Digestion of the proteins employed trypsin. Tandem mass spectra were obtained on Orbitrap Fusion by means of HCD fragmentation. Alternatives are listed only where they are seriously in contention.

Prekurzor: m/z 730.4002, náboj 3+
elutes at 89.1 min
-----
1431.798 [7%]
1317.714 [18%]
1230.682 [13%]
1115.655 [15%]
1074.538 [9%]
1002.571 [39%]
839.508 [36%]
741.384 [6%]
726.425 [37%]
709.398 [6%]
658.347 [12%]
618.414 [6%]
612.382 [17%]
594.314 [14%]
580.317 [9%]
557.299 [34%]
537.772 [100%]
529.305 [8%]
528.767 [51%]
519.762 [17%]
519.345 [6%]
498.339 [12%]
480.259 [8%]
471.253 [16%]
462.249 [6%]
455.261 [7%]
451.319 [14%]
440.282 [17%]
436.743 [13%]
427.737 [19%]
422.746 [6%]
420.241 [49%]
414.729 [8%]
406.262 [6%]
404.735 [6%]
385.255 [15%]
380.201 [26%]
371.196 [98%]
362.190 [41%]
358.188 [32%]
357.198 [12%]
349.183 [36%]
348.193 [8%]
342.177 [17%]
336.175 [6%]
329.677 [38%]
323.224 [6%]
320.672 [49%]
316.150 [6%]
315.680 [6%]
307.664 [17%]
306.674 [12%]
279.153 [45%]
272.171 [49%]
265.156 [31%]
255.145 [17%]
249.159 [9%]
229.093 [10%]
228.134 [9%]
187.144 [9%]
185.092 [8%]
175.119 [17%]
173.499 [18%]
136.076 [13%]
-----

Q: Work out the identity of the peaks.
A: {"537.772": "b7++", "371.196": "b4-H2O++", "528.767": "b7-H2O++", "420.241": "b1+", "320.672": "b3-H2O++", "272.171": "y2+", "279.153": "b2++", "1002.571": "y8+", "329.677": "b3++", "726.425": "y6+", "839.508": "y7+", "557.299": "b2+", "380.201": "b4++", "427.737": "b5-H2O++", "1317.714": "y11+", "255.145": "y2-NH3+", "612.382": "y5+", "175.119": "y1+", "342.177": "int(LNN)", "471.253": "b6-H2O++", "1115.655": "y9+", "385.255": "y3+", "594.314": "b8++", "136.076": "imm. Y", "436.743": "b5++", "1230.682": "y10+", "498.339": "y4+", "658.347": "b3+", "229.093": "int(NN)", "1074.538": "b7+", "228.134": "int(LN)", "480.259": "b6++", "529.305": "a2+", "455.261": "int(LNNI)", "316.150": "int(LSD)", "741.384": "b4-H2O+", "709.398": "y6-NH3+"}

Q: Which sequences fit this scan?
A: (tmtpro)-DHTTLSDIYLNNIIPR, high

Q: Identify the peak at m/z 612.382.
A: m/z 612.382 is labelled y5+, which refers to the last 5 residues (NIIPR), charge 1+.

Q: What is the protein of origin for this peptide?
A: SLIT-ROBO Rho GTPase-activating protein 2 (Srgap2, D4A208), residues 112 to 127.

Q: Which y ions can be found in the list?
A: y1, y2, y3, y4, y5, y6, y7, y8, y9, y10 and y11.

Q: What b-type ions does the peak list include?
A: b1, b2, b3, b4, b5, b6, b7 and b8.